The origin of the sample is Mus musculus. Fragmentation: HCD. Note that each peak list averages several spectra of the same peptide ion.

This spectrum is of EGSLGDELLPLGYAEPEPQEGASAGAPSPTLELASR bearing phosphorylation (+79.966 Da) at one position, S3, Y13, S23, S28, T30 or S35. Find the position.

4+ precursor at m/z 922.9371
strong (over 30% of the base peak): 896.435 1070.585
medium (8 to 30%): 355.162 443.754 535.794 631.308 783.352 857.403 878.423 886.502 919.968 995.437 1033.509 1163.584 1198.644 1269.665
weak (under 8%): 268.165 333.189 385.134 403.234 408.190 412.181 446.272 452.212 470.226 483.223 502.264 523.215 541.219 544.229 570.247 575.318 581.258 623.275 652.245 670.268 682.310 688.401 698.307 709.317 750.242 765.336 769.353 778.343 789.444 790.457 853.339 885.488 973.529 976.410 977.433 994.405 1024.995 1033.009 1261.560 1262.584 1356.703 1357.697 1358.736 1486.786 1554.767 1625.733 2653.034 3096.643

What is seen for b9 at 994.405 and b12 at 1261.560 fits S3 and does not fit Y13. y19^2 at 919.968, y21^2 at 1033.009 and y14 at 1356.703: consistent with S3, not with S23. Ion(s) y10^2 at 535.794, y10 at 1070.585 and y12 at 1198.644: match for S3, no match for S28. EGS[+79.9663]LGDELLPLGYAEPEPQEGASAGAPSPTLELASR, with S3 as the site.

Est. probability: 0.99
Annotation: internal PLG 268.165; y3 333.189; internal EPQ 355.162; internal PQEG 412.181; y8^2 443.754; y4 446.272; internal PEPQ 452.212; internal PQEGA 483.223; internal PLGYA 502.264; y10^2 535.794; b6-H3PO4 541.219; internal PQEGAS 570.247; y5 575.318; internal PEPQE 581.258; internal PLGYAE 631.308; b7-H3PO4 670.268; y6 688.401; b7-H2O 750.242; b8-H3PO4 783.352; y7 789.444; y7 iso1 790.457; y8 886.502; b9-H3PO4 896.435; y19^2 919.968; y9 973.529; b9-H2O 976.410; b9 994.405; y21^2 1033.009; y21^2 iso1 1033.509; y10 1070.585; b12-H3PO4 1163.584; y12 1198.644; b12 1261.560; b12 iso1 1262.584; y13 1269.665; y14 1356.703; y14 iso1 1357.697